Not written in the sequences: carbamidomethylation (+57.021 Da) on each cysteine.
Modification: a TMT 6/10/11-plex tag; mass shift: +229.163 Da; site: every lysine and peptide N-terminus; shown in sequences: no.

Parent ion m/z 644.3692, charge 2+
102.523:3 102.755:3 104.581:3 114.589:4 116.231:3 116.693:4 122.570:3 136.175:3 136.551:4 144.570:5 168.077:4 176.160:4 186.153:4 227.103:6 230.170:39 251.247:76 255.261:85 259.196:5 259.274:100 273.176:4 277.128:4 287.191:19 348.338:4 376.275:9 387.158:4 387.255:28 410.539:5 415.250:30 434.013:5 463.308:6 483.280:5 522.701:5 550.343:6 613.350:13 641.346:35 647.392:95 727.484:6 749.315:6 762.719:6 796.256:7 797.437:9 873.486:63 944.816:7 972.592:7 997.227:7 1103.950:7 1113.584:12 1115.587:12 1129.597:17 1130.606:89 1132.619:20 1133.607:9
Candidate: GQPEPSSK
Probability correct: 0.99
Chemical formula: C50[13C]8H96N12[15N]2O18; Error: +0.2 ppm; From protein: SH2 domain-containing protein (MGAL_10B028319, A0A8B6ETC0); Species: Mytilus galloprovincialis
Ion assignments: 376.275 = y1 +K; 463.308 = y2 +S; 550.343 = y3 +S; 647.392 = y4 +P; 873.486 = y6 +PE; 287.191 = b1 +G; 415.250 = b2 +Q; 641.346 = b4 +PE; 259.196 = a1; 387.255 = a2; 613.350 = a4; 230.170 = cleaved tag

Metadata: The sample material stems from Mytilus galloprovincialis. Mediterranean mussels were exposed for 7 and 28 days to seawater (control), an acetone solvent control, or 10 µg/L of the flame retardant TDCPP, and their gill proteomes were compared. Gill protein pools from the six treatments were labelled with TMT 6-plex, with one pool per treatment in each of three multiplexed experiments. Each experiment was split into eight high-pH reversed-phase fractions. Sample conditions: run type: fraction series; material: gills; mixed conditions: control, solvent control (acetone) and TDCPP 10 µg/L at 7 and 28 days; extract: high pH reversed-phase peptide fraction; fraction: fraction 3. The protein sample was treated with trypsin for digestion. Which instrument? LTQ Orbitrap Elite.